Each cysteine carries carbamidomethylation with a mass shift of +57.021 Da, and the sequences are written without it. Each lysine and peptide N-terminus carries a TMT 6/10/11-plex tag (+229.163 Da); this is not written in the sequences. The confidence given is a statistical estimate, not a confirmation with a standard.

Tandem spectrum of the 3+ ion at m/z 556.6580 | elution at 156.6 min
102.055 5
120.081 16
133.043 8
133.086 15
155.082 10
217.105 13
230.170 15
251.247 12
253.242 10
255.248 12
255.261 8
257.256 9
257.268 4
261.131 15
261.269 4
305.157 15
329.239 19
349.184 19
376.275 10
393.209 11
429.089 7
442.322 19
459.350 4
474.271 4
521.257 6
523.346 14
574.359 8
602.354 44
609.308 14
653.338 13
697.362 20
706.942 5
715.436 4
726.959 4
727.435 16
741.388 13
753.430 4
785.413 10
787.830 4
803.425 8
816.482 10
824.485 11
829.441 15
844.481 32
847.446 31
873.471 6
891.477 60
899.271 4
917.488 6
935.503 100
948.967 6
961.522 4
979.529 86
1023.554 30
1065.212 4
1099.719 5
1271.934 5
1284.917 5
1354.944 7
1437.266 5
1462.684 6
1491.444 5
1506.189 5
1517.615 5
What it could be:
1) VLCIEPGFFK 99%
Formula: C74[13C]8H128N14[15N]2O18S; Monoisotopic mass: 1666.9522 Da; Precursor error: -0.0 ppm; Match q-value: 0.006; Precursor neutral mass: 1666.952 Da; Order not shown by the fragments: G7-F8
Explained peaks:
y1 376.275
y2 523.346
y4 727.435
y5 824.485
b1 329.239
b2 442.322
b3 602.354
b4 715.436
b5 844.481
a3 574.359
a5 816.482
imm E 102.055
imm F 120.081
imm C(cam) 133.043
tag ion 230.170

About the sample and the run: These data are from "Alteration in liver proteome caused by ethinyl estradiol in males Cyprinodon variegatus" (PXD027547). Organism(s): Cyprinodon variegatus. Conditions of this sample: run type: fraction series; material: liver; sex: male; TMT mix: 5 ethinyl estradiol 100 ng/L pools and 5 solvent control (DMSO) pools; time: 7 days exposure. The proteins had been digested by trypsin. Instrument of acquisition: LTQ Orbitrap Elite.